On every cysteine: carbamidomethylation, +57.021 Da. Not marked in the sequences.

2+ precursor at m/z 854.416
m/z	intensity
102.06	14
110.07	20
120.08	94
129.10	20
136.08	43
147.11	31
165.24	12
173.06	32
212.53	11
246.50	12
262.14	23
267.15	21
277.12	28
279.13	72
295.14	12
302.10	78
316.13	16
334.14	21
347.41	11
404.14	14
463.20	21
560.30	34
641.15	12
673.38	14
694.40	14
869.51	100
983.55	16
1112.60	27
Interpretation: DGEFFENPVIAGAVDK, 99%
Chemical formula: C77H114N18O26
Calculated mass: 1706.8152 Da
Intensity explained: 70%
Bond coverage: 9 of 15
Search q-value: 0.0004
Neutral mass: 1706.817 Da
Identified fragments: imm E at 102.06 | imm F at 120.08 | y1-H2O at 129.10 | y1 at 147.11 | b2 at 173.06 | y2 at 262.14 | int FF-CO at 267.15 | int EF at 277.12 | int FF at 295.14 | b3 at 302.10 | int GEF-H2O at 316.13 | int GEF at 334.14 | y6 at 560.30 | y7 at 673.38 | y9 at 869.51 | y10 at 983.55 | y11 at 1112.60

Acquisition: The protease here was trypsin. Instrument of acquisition: Orbitrap Fusion. Fragment peaks have been charge-reduced to 1+ wherever their charge could be determined.